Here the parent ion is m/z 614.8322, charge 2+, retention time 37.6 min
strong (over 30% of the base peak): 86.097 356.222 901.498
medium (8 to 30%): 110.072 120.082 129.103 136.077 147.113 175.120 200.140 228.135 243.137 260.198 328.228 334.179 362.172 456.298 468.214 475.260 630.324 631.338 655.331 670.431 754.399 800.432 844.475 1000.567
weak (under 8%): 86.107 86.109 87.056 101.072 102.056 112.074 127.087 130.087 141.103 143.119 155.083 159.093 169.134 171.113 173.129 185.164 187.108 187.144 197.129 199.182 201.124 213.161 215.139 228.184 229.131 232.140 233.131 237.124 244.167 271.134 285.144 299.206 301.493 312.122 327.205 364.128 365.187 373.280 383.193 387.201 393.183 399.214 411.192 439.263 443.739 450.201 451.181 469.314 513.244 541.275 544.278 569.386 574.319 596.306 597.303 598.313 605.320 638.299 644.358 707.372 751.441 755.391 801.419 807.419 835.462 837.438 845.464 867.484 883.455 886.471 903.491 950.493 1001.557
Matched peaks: {"86.097": "immonium L/I", "655.331": "y7", "362.172": "b3", "754.399": "y8", "175.120": "y1", "110.072": "immonium H", "475.260": "b4", "136.077": "immonium Y", "334.179": "a3", "631.338": "b6", "867.484": "y9", "598.313": "y6", "399.214": "y3", "327.205": "internal LVGG", "574.319": "b5", "638.299": "y7-NH3", "541.275": "y5"}
Peptide call: [Formyl]-YGLLVGGAASHR
P(correct): 85%
Not ruled out: other, probability 15%
Calculated monoisotopic mass: 1227.6360 Da
Cleavages seen: 7 of 11
Species: Homo sapiens
Precursor neutral mass: 1227.650 Da
Order not fixed by the main ion series: Y1-L3, S10-H11

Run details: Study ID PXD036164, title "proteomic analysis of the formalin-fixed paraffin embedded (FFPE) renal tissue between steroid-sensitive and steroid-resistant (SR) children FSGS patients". The sample was sourced from Homo sapiens. Sample conditions: material: kidney biopsy, formalin-fixed paraffin-embedded; clinical group: focal segmental glomerulosclerosis (children). Proteins were digested with trypsin. Fragmentation was carried out by HCD, with Q Exactive HF as the instrument.